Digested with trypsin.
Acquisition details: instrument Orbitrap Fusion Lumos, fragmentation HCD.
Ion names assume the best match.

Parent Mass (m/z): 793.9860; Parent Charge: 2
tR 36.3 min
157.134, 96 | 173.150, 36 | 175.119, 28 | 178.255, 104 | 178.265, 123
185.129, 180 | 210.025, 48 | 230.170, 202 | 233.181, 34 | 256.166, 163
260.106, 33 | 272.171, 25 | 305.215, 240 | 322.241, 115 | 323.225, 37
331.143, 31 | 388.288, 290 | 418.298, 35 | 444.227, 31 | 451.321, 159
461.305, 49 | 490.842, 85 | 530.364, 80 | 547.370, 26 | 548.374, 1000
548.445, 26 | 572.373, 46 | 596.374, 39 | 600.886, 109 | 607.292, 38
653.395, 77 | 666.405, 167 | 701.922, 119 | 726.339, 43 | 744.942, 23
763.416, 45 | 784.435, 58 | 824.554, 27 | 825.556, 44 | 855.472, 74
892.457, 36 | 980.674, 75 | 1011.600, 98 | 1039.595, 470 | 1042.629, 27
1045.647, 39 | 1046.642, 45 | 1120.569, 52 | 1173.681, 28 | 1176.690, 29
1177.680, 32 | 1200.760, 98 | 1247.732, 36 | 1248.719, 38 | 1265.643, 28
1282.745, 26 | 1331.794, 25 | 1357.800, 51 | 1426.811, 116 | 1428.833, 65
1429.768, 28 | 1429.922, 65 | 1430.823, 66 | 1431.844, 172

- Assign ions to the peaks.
  157.134: a2; 185.129: b2; 256.166: b3; 260.106: internal-AMG; 305.215: intact tag; 444.227: b5; 451.321: y1; 530.364: y2-H2O; 548.374: y2; 572.373: y4++; 596.374: internal-YK[+304.2071]; 600.886: y5++; 607.292: b6; 653.395: internal-GYK[+304.2071]; 666.405: y6++; 701.922: y7++; 784.435: internal-MGYK[+304.2071]; 980.674: y3; 1011.600: a7; 1039.595: b7; 1200.760: y5; 1331.794: y6

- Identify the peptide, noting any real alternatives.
  ALAMGYK[+304.2071]PK[+304.2071]
Estimated probability: 99%

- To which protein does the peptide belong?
  Trifunctional enzyme subunit beta, mitochondrial (Hadhb, Q99JY0), residues 327 to 335.

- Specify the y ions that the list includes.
  y1, y2, y3, y4, y5, y6 and y7.

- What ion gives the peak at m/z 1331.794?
  Identity of m/z 1331.794: y6 - the last 6 residues (MGYKPK), charge 1+.